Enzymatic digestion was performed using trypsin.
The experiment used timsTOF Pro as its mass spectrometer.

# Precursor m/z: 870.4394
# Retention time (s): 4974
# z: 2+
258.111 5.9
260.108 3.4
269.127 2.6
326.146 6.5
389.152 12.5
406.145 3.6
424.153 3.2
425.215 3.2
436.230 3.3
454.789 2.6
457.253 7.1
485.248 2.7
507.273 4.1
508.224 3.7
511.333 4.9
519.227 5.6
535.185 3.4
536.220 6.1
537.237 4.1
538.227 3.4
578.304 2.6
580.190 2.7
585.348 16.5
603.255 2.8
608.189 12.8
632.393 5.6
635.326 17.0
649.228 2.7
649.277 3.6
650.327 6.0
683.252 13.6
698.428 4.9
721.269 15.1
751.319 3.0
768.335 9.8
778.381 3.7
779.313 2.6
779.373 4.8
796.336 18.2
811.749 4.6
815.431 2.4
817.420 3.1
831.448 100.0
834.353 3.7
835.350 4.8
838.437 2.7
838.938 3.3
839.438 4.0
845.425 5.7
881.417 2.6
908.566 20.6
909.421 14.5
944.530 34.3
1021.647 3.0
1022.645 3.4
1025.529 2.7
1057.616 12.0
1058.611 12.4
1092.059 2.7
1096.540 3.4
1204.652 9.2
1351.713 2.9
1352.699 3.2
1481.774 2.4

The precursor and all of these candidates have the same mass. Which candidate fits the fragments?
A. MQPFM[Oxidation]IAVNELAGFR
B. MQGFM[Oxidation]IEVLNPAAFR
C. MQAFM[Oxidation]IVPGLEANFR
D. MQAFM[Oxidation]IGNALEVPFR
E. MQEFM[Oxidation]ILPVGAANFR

E, MQEFM[Oxidation]ILPVGAANFR. The counts of b and y ions that match are 1 for A, 1 for B, 3 for C, 1 for D and 15 for E.

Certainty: firm
Fragment annotation:
  258.111 internal-QE
  260.108 b2
  389.152 b3
  406.145 internal-EFM[Oxidation]-H2O
  424.153 internal-EFM[Oxidation]
  436.230 y3
  507.273 y4
  508.224 a4
  536.220 b4
  537.237 internal-EFM[Oxidation]I
  578.304 y5
  635.326 y6
  683.252 b5
  779.313 b6-NH3
  796.336 b6
  831.448 y8
  838.437 precursor-CH4SO++
  838.938 precursor-CH4SO++ M+1
  839.438 precursor-CH4SO++ M+2
  845.425 b7-CH4SO
  909.421 b7
  944.530 y9
  1057.616 y10
  1058.611 y10 M+1
  1204.652 y11
  1351.713 y12